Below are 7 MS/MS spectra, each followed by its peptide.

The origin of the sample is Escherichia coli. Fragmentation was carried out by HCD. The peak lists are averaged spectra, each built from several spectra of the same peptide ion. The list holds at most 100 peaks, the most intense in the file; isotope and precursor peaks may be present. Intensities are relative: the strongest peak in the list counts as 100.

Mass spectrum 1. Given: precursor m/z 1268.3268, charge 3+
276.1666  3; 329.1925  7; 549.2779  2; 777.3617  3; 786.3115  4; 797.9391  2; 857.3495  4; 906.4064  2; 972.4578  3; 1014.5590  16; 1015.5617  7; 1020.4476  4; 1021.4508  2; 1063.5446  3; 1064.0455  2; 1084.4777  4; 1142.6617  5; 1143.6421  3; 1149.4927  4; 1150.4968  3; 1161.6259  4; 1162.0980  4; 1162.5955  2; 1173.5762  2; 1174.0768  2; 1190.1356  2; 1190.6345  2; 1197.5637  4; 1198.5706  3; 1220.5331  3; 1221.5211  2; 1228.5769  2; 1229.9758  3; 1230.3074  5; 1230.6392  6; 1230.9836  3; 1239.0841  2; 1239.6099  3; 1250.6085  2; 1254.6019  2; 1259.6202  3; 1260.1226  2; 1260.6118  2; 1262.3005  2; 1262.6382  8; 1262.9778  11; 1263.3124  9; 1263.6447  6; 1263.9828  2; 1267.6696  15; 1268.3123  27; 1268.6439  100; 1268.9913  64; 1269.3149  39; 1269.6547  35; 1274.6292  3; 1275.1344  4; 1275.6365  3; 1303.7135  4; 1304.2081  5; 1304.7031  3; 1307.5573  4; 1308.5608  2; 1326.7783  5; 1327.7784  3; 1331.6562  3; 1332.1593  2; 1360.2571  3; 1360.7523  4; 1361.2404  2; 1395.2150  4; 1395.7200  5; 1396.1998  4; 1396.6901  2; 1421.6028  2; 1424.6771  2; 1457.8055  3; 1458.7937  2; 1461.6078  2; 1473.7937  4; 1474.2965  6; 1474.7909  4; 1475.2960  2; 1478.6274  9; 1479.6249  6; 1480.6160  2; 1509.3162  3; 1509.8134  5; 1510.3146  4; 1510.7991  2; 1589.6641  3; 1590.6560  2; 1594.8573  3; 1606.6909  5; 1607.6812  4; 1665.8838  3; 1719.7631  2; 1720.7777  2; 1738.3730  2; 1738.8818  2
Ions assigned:
- 329.19: y3
- 786.31: b7
- 797.94: y15(2+)
- 857.35: b8
- 1014.56: y10
- 1015.56: y10+i
- 1084.48: b11
- 1142.66: y11
- 1173.58: b24(2+)
- 1174.08: b24(2+)+i
- 1190.14: y23(2+)
- 1190.63: y23(2+)+i
- 1197.56: b12
- 1198.57: b12+i
- 1229.98: y37(3+)
- 1230.31: y37(3+)+i
- 1230.64: y37(3+)+2i
- 1230.98: y37(3+)+3i
- 1239.08: b25(2+)
- 1254.60: b13
- 1262.30: precursor-H2O(3+)
- 1262.64: precursor-NH3(3+)
- 1262.98: precursor-NH3(3+)+i
- 1263.31: precursor-NH3(3+)+2i
- 1263.64: precursor-NH3(3+)+3i
- 1268.31: precursor(3+)
- 1268.64: precursor(3+)+i
- 1268.99: precursor(3+)+2i
- 1269.31: precursor(3+)+3i
- 1274.63: b26(2+)
- 1275.13: b26(2+)+i
- 1275.64: b26(2+)+2i
- 1303.71: y26(2+)
- 1304.21: y26(2+)+i
- 1304.70: y26(2+)+2i
- 1326.78: y13
- 1327.78: y13+i
- 1360.26: y27(2+)
- 1360.75: y27(2+)+i
- 1361.24: y27(2+)+2i
- 1395.22: b28(2+)
- 1395.72: b28(2+)+i
- 1396.20: b28(2+)+2i
- 1396.69: a15
- 1424.68: b15
- 1457.81: y14
- 1458.79: y14+i
- 1473.79: y30(2+)
- 1474.30: y30(2+)+i
- 1474.79: y30(2+)+2i
- 1475.30: y30(2+)+3i
- 1509.32: y31(2+)
- 1509.81: y31(2+)+i
- 1510.31: y31(2+)+2i
- 1510.80: y31(2+)+3i
- 1594.86: y15
- 1665.88: y16
Leading candidate: DGFQSNHAGGILGGISSGQQIIAHMALKPTSSITVPGR
Confidence in the match: 0.90
Calculated monoisotopic mass: 3801.9584 Da

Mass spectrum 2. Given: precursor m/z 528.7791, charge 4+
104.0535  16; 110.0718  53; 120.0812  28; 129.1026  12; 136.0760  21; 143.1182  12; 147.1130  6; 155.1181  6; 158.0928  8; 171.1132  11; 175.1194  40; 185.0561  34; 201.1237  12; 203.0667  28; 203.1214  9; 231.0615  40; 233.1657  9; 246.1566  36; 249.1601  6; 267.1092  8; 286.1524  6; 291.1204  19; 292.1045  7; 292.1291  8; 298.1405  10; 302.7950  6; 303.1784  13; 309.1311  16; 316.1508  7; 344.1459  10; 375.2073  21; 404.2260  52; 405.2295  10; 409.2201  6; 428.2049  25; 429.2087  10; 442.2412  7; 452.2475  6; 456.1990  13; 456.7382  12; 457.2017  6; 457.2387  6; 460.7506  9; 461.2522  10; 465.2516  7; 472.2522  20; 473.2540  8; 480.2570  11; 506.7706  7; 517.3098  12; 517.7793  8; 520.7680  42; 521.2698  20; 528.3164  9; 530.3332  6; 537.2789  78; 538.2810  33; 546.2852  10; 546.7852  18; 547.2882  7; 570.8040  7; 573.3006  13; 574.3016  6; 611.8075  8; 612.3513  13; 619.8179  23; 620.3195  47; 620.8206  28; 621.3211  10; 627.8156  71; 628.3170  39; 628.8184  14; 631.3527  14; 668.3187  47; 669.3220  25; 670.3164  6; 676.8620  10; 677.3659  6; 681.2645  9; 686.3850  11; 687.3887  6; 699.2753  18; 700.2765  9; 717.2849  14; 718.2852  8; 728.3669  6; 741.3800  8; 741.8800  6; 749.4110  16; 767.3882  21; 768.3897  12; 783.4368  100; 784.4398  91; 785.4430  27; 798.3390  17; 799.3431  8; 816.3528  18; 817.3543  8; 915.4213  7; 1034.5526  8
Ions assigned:
- 110.07: imm H
- 136.08: imm Y
- 158.09: y1-NH3
- 175.12: y1
- 286.15: y2-NH3
- 303.18: y2
- 375.21: b7(2+)
- 404.23: y3
- 405.23: y3+i
- 442.24: b4
- 456.74: b8(2+)
- 457.20: internal DINN
- 457.24: internal NLTQ
- 517.31: y4
- 520.77: b9(2+)
- 521.27: b9(2+)+i
- 612.35: b6
- 627.82: b11(2+)
- 628.32: b11(2+)+i
- 628.82: b11(2+)+2i
- 631.35: y5
- 728.37: y6-NH3
- 741.38: b13(2+)
- 741.88: b13(2+)+i
- 749.41: b7
Leading candidate: ARVDGIHYQVDINNLTQR
Confidence in the match: 0.99
Calculated monoisotopic mass: 2111.0872 Da

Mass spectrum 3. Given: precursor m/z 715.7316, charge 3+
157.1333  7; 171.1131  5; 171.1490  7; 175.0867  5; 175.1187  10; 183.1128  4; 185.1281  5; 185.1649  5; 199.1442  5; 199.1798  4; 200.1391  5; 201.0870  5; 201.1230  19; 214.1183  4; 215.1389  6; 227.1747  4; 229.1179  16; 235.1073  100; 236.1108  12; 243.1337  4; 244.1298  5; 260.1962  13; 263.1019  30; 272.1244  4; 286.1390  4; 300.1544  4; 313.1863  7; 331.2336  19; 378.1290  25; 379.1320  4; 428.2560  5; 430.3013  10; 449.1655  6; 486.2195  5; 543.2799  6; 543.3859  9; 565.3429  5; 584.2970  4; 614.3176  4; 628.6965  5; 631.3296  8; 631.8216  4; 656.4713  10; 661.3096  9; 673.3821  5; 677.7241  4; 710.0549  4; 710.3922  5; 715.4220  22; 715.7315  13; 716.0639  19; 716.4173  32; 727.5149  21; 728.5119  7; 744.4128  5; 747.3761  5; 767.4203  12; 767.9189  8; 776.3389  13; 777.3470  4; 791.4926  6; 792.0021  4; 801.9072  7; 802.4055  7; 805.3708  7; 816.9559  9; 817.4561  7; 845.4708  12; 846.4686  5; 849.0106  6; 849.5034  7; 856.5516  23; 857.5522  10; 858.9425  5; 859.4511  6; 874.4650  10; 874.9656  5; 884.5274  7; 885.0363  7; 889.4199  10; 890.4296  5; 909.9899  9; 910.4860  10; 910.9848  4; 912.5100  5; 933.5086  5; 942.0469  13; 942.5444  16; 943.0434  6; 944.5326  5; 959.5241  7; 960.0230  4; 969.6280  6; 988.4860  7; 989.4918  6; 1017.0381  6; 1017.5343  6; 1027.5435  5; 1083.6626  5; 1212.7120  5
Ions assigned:
- 157.13: internal AL-CO
- 171.11: internal VA
- 185.13: internal AL
- 199.18: internal LL-CO
- 201.09: internal EA
- 215.14: internal LE-CO
- 227.17: internal LL
- 235.11: a2
- 236.11: a2+i
- 243.13: internal LE
- 244.13: internal DK
- 260.20: y2
- 263.10: b2
- 331.23: y3
- 378.13: b3
- 379.13: b3+i
- 428.26: internal ADKL
- 430.30: y4
- 449.17: b4
- 486.22: internal ENLE
- 543.39: y5
- 656.47: y6
- 710.05: precursor-NH3(3+)
- 710.39: precursor-NH3(3+)+i
- 715.73: precursor(3+)
- 716.06: precursor(3+)+i
- 727.51: y7
- 728.51: y7+i
- 791.49: y14(2+)
- 792.00: y14(2+)+i
- 801.91: b14(2+)
- 802.41: b14(2+)+i
- 805.37: b7
- 849.01: y15(2+)
- 849.50: y15(2+)+i
- 856.55: y8
- 857.55: y8+i
- 884.53: y16(2+)
- 885.04: y16(2+)+i
- 942.05: y17(2+)
- 942.54: y17(2+)+i
- 943.04: y17(2+)+2i
- 969.63: y9
- 1083.66: y10
- 1212.71: y11
Leading candidate: DFDADKLKENLEALLVALK
Confidence in the match: 0.99
Calculated monoisotopic mass: 2144.1729 Da

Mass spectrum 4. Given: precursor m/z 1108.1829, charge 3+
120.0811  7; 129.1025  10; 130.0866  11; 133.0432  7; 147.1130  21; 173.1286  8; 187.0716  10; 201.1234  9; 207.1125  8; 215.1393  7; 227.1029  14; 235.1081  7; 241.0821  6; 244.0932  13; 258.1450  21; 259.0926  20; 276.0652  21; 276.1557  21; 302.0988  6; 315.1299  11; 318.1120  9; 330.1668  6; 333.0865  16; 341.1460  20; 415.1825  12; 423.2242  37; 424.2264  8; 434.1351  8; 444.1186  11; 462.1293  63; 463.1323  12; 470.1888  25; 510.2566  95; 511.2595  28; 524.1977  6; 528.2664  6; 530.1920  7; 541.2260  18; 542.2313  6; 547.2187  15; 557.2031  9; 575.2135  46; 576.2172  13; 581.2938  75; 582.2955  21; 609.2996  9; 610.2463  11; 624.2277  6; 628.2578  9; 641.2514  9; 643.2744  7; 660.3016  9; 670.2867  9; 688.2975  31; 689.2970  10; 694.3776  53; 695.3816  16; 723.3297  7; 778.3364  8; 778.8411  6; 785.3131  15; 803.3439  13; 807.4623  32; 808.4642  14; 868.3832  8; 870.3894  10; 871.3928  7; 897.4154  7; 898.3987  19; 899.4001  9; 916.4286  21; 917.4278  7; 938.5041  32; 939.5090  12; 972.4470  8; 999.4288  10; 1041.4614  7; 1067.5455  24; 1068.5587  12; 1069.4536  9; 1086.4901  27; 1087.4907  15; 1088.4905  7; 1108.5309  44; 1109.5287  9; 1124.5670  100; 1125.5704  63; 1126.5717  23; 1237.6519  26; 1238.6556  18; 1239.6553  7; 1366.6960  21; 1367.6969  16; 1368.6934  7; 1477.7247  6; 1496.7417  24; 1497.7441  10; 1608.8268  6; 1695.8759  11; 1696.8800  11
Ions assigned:
- 120.08: imm F
- 129.10: y1-H2O
- 130.09: y1-NH3
- 133.04: a1
- 147.11: y1
- 173.13: internal SI-CO
- 187.07: internal GE
- 201.12: internal SI
- 207.11: internal SF-CO
- 227.10: internal PE
- 235.11: internal SF
- 241.08: internal EE-H2O
- 258.15: y2-H2O
- 259.09: internal EE
- 276.07: b2
- 276.16: y2
- 302.10: internal DGE
- 318.11: internal GEM
- 330.17: internal SIE
- 333.09: b3
- 341.15: internal NPE
- 415.18: internal DGEI
- 423.22: y3
- 424.23: y3+i
- 434.14: a4
- 444.12: b4-H2O
- 462.13: b4
- 463.13: b4+i
- 510.26: y4
- 511.26: y4+i
- 547.22: a5
- 557.20: b5-H2O
- 575.21: b5
- 576.22: b5+i
- 581.29: y5
- 582.30: y5+i
- 660.30: a6
- 670.29: b6-H2O
- 688.30: b6
- 689.30: b6+i
- 694.38: y6
- 695.38: y6+i
- 785.31: b7-NH3
- 807.46: y7
- 808.46: y7+i
- 897.42: b8-H2O
- 898.40: b8-NH3
- 899.40: b8-NH3+i
- 938.50: y8
- 939.51: y8+i
- 972.45: b9
- 1067.55: y9
- 1068.56: y9+i
- 1069.45: b10-NH3
- 1086.49: b10
- 1087.49: b10+i
- 1088.49: b10+2i
- 1124.57: y10
- 1125.57: y10+i
- 1126.57: y10+2i
- 1237.65: y11
- 1238.66: y11+i
- 1239.66: y11+2i
- 1366.70: y12
- 1367.70: y12+i
- 1368.69: y12+2i
- 1477.72: y13-H2O
- 1608.83: y14
Leading candidate: C(+57.02)DGEIINIGNPEN(+0.98)EASIEELGEMLLASFEK
Confidence in the match: 0.90
Calculated monoisotopic mass: 3321.5269 Da

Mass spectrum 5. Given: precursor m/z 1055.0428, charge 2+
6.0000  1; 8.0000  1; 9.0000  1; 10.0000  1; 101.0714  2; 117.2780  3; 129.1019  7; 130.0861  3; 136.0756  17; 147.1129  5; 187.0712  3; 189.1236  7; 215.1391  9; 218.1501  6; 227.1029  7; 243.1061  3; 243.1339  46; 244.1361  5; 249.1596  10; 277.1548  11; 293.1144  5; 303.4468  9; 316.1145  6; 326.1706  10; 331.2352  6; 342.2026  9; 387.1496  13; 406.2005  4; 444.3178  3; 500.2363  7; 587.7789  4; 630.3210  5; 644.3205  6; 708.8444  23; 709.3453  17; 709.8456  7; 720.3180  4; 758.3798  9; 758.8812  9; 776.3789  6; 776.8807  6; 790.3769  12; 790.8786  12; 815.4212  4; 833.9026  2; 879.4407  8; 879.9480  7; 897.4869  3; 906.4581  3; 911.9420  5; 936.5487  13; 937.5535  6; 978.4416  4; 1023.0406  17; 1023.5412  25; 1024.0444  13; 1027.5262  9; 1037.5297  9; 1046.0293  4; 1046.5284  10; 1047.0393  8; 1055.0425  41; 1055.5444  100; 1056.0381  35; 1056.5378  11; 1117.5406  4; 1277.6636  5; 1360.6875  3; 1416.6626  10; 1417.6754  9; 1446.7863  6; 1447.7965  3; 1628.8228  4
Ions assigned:
- 129.10: y1-H2O
- 130.09: y1-NH3
- 136.08: imm Y
- 147.11: y1
- 187.07: b2
- 218.15: y2
- 316.11: b3
- 331.24: y3
- 387.15: b4
- 444.32: y4
- 500.24: b5
- 720.32: b7
- 897.49: y16(2+)
- 906.46: y8
- 1023.04: precursor-CH4SO(2+)
- 1023.54: precursor-CH4SO(2+)+i
- 1024.04: precursor-CH4SO(2+)+2i
- 1046.03: precursor-H2O(2+)
- 1046.53: precursor-NH3(2+)
- 1047.04: precursor-NH3(2+)+i
- 1055.04: precursor(2+)
- 1055.54: precursor(2+)+i
- 1056.04: precursor(2+)+2i
- 1056.54: precursor(2+)+3i
- 1446.79: y13
- 1447.80: y13+i
Leading candidate: DAEALYGLLKEEM(+15.99)GEILAK
Confidence in the match: 0.99
Calculated monoisotopic mass: 2108.0711 Da

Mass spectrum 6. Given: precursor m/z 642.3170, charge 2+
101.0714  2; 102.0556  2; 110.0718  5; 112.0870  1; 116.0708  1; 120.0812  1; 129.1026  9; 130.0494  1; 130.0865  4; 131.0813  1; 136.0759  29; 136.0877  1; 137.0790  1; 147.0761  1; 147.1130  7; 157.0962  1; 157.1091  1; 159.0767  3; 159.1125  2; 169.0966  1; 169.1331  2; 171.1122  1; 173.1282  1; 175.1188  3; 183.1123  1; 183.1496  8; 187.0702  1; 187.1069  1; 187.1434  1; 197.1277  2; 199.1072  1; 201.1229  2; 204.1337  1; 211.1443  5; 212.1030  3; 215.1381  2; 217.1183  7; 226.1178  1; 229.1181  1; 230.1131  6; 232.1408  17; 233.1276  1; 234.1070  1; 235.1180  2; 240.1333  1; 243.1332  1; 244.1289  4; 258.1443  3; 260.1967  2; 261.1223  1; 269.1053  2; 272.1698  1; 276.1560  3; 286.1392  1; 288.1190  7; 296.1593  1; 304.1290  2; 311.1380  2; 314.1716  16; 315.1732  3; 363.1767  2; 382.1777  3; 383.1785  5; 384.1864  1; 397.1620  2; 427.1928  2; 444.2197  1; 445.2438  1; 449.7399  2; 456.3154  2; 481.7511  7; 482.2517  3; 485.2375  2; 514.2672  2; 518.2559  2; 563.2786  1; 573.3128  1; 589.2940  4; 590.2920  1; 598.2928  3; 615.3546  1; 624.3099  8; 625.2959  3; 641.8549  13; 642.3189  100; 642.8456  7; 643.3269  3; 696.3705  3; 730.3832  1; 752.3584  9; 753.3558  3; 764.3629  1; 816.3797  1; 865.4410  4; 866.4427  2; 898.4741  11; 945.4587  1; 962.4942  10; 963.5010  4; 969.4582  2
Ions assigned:
- 101.07: imm Q
- 102.06: imm E
- 129.10: y1-H2O
- 130.09: y1-NH3
- 131.08: a2
- 136.08: imm Y
- 137.08: imm Y+i
- 147.11: y1
- 159.08: b2
- 258.14: y2-H2O
- 276.16: y2
- 304.13: b3-H2O
- 445.24: internal PLYA
- 481.75: y8(2+)
- 482.25: y8(2+)+i
- 514.27: b5-H2O
- 518.26: y4
- 563.28: y9(2+)
- 589.29: y5
- 590.29: y5+i
- 642.32: precursor(2+)
- 752.36: y6
- 753.36: y6+i
- 865.44: y7
- 866.44: y7+i
- 962.49: y8
- 963.50: y8+i
Leading candidate: ASYPLYANQEK
Confidence in the match: 0.99
Calculated monoisotopic mass: 1282.6194 Da

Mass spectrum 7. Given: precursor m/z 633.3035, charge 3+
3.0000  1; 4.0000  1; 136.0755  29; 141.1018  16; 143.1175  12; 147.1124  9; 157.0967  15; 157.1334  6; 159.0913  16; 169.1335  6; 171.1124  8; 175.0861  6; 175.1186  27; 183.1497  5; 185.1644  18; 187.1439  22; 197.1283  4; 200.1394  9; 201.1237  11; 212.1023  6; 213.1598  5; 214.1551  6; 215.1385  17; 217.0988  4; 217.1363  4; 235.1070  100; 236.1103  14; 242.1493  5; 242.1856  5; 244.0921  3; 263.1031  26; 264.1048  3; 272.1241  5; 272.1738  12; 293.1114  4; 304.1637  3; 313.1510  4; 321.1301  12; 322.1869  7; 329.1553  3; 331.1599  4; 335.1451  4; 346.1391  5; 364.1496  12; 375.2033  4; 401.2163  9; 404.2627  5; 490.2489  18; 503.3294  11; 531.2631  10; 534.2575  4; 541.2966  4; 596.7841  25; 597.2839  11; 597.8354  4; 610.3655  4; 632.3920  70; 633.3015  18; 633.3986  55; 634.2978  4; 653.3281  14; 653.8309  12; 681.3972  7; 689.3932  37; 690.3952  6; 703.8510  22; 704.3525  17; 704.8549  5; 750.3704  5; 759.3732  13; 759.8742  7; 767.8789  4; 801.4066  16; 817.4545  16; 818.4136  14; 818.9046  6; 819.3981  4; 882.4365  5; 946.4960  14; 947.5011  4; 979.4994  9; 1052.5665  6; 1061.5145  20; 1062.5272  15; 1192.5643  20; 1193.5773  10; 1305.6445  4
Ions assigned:
- 175.12: y1
- 187.14: internal TL-CO
- 197.13: internal TL-H2O
- 201.12: internal VT
- 215.14: internal TL
- 235.11: a2
- 236.11: a2+i
- 263.10: b2
- 264.10: b2+i
- 313.15: internal TQT-H2O
- 331.16: internal TQT
- 346.14: b3-H2O
- 364.15: b3
- 404.26: y3
- 503.33: y4
- 531.26: y9(2+)
- 596.78: y10(2+)
- 597.28: y10(2+)+i
- 633.30: precursor(3+)
- 653.33: y11(2+)
- 653.83: y11(2+)+i
- 689.39: y6
- 690.40: y6+i
- 703.85: y12(2+)
- 704.35: y12(2+)+i
- 704.85: y12(2+)+2i
- 759.37: y13-NH3(2+)
- 759.87: y13-NH3(2+)+i
- 767.88: y13(2+)
- 817.45: y7
- 946.50: y8
- 947.50: y8+i
- 1061.51: y9
- 1062.53: y9+i
- 1192.56: y10
- 1193.58: y10+i
- 1305.64: y11
Leading candidate: DFTQTLMDEQGEVTKR
Confidence in the match: 0.99
Calculated monoisotopic mass: 1896.8887 Da